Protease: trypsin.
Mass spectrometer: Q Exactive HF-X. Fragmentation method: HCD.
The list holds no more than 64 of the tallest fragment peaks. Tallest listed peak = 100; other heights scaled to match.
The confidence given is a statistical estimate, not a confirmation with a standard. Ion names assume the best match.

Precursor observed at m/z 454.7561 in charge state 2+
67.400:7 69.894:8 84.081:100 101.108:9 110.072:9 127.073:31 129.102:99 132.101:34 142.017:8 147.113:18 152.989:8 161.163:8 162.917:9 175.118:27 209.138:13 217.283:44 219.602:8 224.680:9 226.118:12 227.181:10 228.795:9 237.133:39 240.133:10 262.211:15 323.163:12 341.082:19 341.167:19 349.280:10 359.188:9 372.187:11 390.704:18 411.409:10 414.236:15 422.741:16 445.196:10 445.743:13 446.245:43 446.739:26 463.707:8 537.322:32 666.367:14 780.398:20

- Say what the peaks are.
  84.081 is imm(K-NH3), 101.108 is a1, 110.072 is imm(H), 175.118 is y1, 226.118 is b2-NH3, 359.188 is b6-NH3++, 372.187 is b3, 390.704 is y6++, 445.743 is p-H2O++, 446.245 is p-NH3++, 537.322 is y4, 666.367 is y5, 780.398 is y6

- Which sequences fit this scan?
  KNEPKHR [95%]

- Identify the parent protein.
  Small ribosomal subunit protein eS24 (Rps24, P62849), residues 84 to 90.

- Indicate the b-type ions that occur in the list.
  b3.